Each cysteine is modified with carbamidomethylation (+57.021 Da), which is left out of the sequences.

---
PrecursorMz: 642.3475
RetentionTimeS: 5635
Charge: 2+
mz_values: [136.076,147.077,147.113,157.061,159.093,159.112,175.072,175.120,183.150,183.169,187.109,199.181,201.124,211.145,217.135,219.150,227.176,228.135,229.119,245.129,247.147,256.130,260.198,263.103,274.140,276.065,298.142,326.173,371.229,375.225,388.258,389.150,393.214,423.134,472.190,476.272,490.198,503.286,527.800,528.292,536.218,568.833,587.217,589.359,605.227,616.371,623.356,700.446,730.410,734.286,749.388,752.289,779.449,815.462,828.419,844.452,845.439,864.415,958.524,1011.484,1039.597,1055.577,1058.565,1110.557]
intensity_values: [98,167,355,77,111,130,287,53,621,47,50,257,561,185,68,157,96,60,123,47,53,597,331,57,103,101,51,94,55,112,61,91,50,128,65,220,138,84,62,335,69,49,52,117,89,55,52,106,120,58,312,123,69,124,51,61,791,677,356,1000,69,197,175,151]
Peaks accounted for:
mz,ion
147.113,y1
201.124,a2
229.119,b2
260.198,y2
326.173,b3
371.229,y3-NH3
388.258,y3
503.286,y4
528.292,y9(2+)
616.371,y5
730.410,y6
828.419,y7-NH3
845.439,y7
958.524,y8
1055.577,y9
Best candidate: DLPIDNLDQLK
Posterior probability: 99%
Elemental formula: C56H94N14O20 | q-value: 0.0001 | Protein match: Transferrin (692564, O97158) | Species: Bombyx mori | Precursor neutral mass: 1282.680 Da | Order not fixed by the main ion series: D1-L2
Apparently also in the isolation window: SSVFDCLTDIK/2 at m/z 642.81, with b2 175.072, b3 274.140, y3 375.225, y4 476.272, y5 589.359, y6 749.388, y7 864.415, y8 1011.484, y9 1110.557

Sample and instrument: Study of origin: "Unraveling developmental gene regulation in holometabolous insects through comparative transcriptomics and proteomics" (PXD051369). Source species: Bombyx mori. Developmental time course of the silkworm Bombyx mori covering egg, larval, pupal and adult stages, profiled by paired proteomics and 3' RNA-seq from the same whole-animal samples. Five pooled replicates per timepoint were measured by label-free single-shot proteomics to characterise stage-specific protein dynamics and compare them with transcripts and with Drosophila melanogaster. Sample details: material: whole animal; time: pupa, day 3 post-pupation; stage: pupa. The protease used was trypsin. Acquired on Orbitrap Exploris 480 with HCD.